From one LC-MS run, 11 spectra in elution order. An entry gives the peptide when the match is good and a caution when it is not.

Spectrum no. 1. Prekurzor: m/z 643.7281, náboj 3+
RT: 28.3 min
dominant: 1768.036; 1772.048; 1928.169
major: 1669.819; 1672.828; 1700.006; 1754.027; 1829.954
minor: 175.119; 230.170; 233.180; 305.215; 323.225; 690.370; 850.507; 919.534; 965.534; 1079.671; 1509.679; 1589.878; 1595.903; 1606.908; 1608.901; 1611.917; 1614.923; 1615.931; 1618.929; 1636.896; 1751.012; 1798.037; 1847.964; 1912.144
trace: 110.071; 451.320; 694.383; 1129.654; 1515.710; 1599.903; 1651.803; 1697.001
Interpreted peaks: 175.119 (y1), 305.215 (intact tag), 850.507 (y4), 965.534 (y5), 1079.671 (b4)
Proposed sequence: [+304.2071]-NLK[+304.2071]N[+0.9840]K[+304.2071]NER (prob. 65%)

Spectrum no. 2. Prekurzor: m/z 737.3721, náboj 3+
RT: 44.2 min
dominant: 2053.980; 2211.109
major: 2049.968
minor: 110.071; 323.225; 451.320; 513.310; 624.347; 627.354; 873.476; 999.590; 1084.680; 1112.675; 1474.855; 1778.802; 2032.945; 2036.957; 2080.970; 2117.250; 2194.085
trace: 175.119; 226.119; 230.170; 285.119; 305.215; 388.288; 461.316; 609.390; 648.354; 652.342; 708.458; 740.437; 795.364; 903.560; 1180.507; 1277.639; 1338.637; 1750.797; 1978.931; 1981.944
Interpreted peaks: 305.215 (intact tag), 451.320 (y1), 461.316 (b1), 740.437 (b4-H2O), 873.476 (b5)
Proposed sequence: [+304.2071]-RPAEDMEEEQAFK[+304.2071] + a sodium ion in place of a proton (+21.982 Da) (site open) (prob. 40%)

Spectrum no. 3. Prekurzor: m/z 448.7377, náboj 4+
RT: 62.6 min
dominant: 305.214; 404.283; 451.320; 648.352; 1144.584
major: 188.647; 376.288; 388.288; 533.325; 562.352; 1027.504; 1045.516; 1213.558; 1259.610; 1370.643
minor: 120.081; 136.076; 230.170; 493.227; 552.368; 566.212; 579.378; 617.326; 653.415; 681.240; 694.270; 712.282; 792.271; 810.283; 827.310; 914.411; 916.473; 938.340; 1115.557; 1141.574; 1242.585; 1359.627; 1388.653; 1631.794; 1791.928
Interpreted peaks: 305.214 (intact tag), 376.288 (a1), 404.283 (b1), 451.320 (y1), 533.325 (b2), 562.352 (y2-NH3), 579.378 (y2), 648.352 (b3), 914.411 (b5), 1027.504 (y6-H2O), 1045.516 (y6), 1144.584 (y7), 1213.558 (b8), 1242.585 (y8-NH3), 1259.610 (y8), 1370.643 (y9-H2O), 1388.653 (y9), 1791.928 (precursor)
Proposed sequence: [+304.2071]-VEDVEALDQK[+304.2071] + a calcium ion in place of two protons (+37.947 Da) (site open) (prob. 90%)

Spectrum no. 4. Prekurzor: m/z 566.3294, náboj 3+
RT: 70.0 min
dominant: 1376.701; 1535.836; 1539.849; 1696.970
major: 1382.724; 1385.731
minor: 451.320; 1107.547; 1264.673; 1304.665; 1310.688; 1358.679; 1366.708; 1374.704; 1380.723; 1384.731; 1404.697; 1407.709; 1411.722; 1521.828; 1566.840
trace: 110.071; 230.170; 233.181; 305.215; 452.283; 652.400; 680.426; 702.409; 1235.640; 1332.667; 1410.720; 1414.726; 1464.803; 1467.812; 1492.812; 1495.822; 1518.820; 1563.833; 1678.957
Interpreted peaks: 305.215 (intact tag), 451.320 (y1), 452.283 (b1), 652.400 (b3), 680.426 (y4), 1696.970 (precursor)
Proposed sequence: [+304.2071]-FTVLTESAAK[+304.2071] with a sodium ion in place of a proton (+21.982 Da); the site is not settled (prob. 40%)

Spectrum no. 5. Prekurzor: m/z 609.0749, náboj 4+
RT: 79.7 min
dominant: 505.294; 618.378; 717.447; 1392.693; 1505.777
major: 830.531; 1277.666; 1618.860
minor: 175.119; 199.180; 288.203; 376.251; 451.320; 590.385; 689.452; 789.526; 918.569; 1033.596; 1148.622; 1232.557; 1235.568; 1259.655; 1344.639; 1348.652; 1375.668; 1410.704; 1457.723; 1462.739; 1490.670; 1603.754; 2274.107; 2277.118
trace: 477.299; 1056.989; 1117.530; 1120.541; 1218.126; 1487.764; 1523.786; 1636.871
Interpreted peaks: 175.119 (y1), 288.203 (y2), 376.251 (b1), 477.299 (a2), 505.294 (b2), 590.385 (a3), 618.378 (b3), 689.452 (a4), 717.447 (b4), 789.526 (y4-H3PO4), 830.531 (b5), 918.569 (y5-H3PO4), 1033.596 (y6-H3PO4), 1148.622 (y7-H3PO4), 1277.666 (y8-H3PO4), 1392.693 (y9-H3PO4), 1490.670 (y9), 1505.777 (y10-H3PO4), 1603.754 (y10), 1618.860 (y11-H3PO4)
Proposed sequence: [+304.2071]-AELVLIDEDDEK[+304.2071]S[+79.9663]LR (prob. 98%)
Mods: a TMTpro tag on the N-terminus, a TMTpro tag on K12 and phosphorylation on S13

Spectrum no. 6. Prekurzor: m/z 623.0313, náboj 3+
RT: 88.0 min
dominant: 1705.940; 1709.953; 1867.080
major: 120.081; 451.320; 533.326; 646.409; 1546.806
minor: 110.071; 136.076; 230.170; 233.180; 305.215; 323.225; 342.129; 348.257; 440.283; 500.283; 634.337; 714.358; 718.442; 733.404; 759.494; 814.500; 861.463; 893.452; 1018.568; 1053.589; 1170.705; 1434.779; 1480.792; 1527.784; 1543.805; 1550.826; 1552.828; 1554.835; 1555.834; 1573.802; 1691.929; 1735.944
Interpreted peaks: nothing assigned
Proposed sequence: unidentified

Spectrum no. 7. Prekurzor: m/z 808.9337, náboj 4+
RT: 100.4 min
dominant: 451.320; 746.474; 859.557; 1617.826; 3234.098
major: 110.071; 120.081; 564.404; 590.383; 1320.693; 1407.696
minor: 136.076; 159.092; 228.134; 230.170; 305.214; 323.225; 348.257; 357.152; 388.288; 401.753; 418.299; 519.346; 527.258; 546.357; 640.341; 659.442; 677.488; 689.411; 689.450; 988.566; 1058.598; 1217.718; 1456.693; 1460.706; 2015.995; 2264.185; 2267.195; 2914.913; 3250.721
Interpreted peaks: 110.071 (H immonium), 228.134 (internal-AVG), 305.214 (intact tag), 357.152 (y3), 519.346 (b2), 527.258 (y5), 590.383 (b3), 640.341 (y6), 689.450 (b4), 746.474 (b5), 859.557 (b6), 1217.718 (b9), 1320.693 (y13), 2015.995 (y19)
Proposed sequence: [+304.2071]-TLAVGLINMAEVMQHPNEGALVLGLHSN (prob. 90%)
Mods: a TMTpro tag on the N-terminus

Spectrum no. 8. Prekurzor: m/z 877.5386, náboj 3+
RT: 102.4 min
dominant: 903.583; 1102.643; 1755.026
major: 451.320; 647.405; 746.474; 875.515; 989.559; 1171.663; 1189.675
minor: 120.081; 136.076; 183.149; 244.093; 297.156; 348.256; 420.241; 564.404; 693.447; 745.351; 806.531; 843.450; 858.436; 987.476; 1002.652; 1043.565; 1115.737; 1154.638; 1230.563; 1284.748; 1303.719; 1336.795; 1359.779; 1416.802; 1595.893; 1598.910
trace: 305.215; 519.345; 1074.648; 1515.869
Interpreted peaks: 244.093 (internal-EN), 305.215 (intact tag), 451.320 (y1), 519.345 (b2), 564.404 (y2), 647.405 (b3), 693.447 (y3), 746.474 (b4), 806.531 (y4), 875.515 (b5), 903.583 (y5), 989.559 (b6), 1002.652 (y6), 1074.648 (a7), 1102.643 (b7), 1115.737 (y7), 1171.663 (b8-H2O), 1189.675 (b8), 1284.748 (b9-H2O), 1359.779 (b10), 1416.802 (b11), 1515.869 (b12)
Proposed sequence: [+304.2071]-TLQVENISIGGVLVPLELK[+304.2071] (prob. 99%)
Mods: a TMTpro tag on the N-terminus and a TMTpro tag on K19

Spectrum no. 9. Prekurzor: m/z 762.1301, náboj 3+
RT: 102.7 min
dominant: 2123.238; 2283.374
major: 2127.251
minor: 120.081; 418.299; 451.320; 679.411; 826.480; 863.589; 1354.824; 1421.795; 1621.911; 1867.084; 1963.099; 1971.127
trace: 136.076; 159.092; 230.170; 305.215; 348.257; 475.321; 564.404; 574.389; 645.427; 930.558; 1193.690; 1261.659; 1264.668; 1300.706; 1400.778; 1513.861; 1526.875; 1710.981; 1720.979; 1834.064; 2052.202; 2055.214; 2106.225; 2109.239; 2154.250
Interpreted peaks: nothing assigned
Proposed sequence: no confident match

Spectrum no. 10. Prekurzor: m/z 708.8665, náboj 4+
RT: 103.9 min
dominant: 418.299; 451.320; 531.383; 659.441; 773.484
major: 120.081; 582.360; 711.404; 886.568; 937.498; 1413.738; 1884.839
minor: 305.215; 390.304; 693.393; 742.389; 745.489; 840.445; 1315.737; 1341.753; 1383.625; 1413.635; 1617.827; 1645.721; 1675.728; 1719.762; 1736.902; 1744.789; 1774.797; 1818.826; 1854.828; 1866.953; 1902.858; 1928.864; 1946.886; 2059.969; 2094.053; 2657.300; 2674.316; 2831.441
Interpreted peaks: 120.081 (F immonium), 305.215 (intact tag), 390.304 (a1), 418.299 (b1), 451.320 (y1), 531.383 (b2), 582.360 (y2), 659.441 (b3), 693.393 (y3-H2O), 711.404 (y3), 745.489 (a4), 773.484 (b4), 840.445 (y4), 886.568 (b5), 937.498 (y5), 1413.738 (b9), 1719.762 (y11), 1818.826 (y12), 1928.864 (y13-H2O), 1946.886 (y13), 2059.969 (y14)
Proposed sequence: [+304.2071]-ILQNIQVFDFTFSPEEMK[+304.2071] + a calcium ion in place of two protons (+37.947 Da) (site open) (prob. 90%)

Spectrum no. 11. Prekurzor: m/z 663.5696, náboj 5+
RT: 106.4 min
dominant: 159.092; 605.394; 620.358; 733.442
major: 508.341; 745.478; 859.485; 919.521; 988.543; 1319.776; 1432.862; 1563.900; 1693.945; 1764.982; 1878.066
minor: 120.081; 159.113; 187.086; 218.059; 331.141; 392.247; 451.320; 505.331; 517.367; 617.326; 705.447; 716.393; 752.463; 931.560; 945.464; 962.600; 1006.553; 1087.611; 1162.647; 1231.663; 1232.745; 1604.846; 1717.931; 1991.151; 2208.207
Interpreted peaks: 120.081 (F immonium), 159.092 (W immonium), 218.059 (internal-GC[+57.0215]), 331.141 (internal-GC[+57.0215]I), 392.247 (b1), 451.320 (y1), 505.331 (b2), 508.341 (y2), 605.394 (y3), 620.358 (b3), 705.447 (a4), 733.442 (b4), 752.463 (y4), 919.521 (b5), 962.600 (y6), 988.543 (b6-H2O), 1006.553 (b6), 1087.611 (b7-H2O), 1162.647 (b8), 1232.745 (y8), 1319.776 (y9), 1432.862 (y10), 1563.900 (y11)
Proposed sequence: [+304.2071]-SIDIWSVGC[+57.0215]ILAEMLSNRPIFPGK[+304.2071] picked at isotope +2 (prob. 99%)
Mods: a TMTpro tag on the N-terminus, carbamidomethylation on C9 and a TMTpro tag on K24

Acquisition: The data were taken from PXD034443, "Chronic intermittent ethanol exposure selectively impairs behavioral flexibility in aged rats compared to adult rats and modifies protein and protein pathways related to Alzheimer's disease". The biological material was derived from Rattus norvegicus. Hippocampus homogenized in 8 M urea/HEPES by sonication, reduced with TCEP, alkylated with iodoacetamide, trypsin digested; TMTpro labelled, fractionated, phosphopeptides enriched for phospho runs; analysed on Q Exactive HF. Sample details: material: hippocampus; time: aged (70 weeks old at start); tmt mix: ethanol gavage and water gavage rats; fraction: 13. Protein cleavage by trypsin. What were the spectra measured on? Q Exactive HF.